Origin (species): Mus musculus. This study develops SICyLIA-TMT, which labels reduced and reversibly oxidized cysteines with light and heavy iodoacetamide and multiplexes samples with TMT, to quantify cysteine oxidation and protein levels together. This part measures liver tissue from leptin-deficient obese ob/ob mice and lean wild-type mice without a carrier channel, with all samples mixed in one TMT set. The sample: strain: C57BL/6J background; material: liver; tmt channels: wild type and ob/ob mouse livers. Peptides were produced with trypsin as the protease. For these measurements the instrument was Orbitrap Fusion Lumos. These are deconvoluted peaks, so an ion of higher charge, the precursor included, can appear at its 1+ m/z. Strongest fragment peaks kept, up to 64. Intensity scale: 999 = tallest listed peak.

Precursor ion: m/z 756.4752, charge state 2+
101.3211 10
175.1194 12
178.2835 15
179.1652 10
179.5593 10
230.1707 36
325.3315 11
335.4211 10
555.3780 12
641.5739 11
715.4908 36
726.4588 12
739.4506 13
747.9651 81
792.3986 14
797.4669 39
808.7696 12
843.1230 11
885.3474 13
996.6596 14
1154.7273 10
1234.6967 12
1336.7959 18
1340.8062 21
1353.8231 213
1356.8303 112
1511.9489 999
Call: [TMT6plex]-QK[TMT6plex]PLALNNR (good)
Chemical formula: C61[13C]8H120N18[15N]2O17 | Calculated monoisotopic mass: 1510.9349 Da | Explained intensity: 70% | Backbone bonds with an ion: 5 of 8 | From protein: Stimulated by retinoic acid gene 6 protein-like (Stra6l, Q9DBN1) | Protein positions: 461-469 | Measured neutral mass: 1510.936 Da | Residues whose order the peaks leave open: P3-A5
Peak annotations: precursor (1511.9489), precursor-NH3++ (747.9651), y7 (797.4669), whole tag (230.1707), b2 (715.4908), b5 (996.6596), y1 (175.1194), b6++ (555.3780), y8 (1154.7273)